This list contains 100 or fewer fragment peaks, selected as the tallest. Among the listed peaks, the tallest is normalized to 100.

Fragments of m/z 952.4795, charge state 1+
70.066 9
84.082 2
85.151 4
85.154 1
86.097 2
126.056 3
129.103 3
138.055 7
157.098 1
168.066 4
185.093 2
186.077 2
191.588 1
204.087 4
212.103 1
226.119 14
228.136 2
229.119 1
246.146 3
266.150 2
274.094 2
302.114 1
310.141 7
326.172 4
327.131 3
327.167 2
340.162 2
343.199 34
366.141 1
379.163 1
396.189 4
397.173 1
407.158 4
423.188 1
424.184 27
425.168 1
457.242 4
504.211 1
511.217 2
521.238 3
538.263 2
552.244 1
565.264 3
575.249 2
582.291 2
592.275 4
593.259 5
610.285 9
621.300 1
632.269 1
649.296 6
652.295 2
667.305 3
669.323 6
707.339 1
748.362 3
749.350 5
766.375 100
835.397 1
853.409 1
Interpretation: VSPPDNPQV - 99%
Modified residues: none | Elemental formula: C41H65N11O15 | Precursor mass error: +6.4 ppm | Matched intensity: 78% | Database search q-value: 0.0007 | Protein: Pre-mRNA-processing-splicing factor 8 (PRPF8, Q6P2Q9) | Residues: 2131-2139 | Taxon: Homo sapiens | Precursor neutral mass: 951.472 Da | Stretches of unproven order: P4-D5
Labelled peaks: 766.38 is y7, 343.20 is y3, 424.18 is internal PPDN, 226.12 is internal PQ, 70.07 is imm P, 610.29 is b6, 310.14 is internal PPD, 669.32 is y6, 649.30 is internal PPDNPQ, 593.26 is b6-17, 749.35 is y7-17, 592.28 is b6-18, 457.24 is y4, 327.13 is internal PDN, 246.15 is y2, 521.24 is internal PPDNP, 748.36 is y7-18, 340.16 is internal NPQ, 582.29 is a6, 185.09 is internal SP, 228.14 is y2-18, 652.30 is y6-17, 397.17 is internal SPPD, 835.40 is b8, 853.41 is y8, 157.10 is internal SP-28, 212.10 is internal NP, 552.24 is internal PDNPQ, 707.34 is b7

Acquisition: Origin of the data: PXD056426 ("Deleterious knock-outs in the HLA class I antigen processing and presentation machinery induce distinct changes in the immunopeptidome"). organism=Homo sapiens. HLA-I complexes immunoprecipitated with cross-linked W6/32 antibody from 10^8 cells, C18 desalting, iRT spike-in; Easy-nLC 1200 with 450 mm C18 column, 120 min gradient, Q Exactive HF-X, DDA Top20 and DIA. Digestion: none; peptides measured without protease treatment. How were the ions fragmented? By HCD.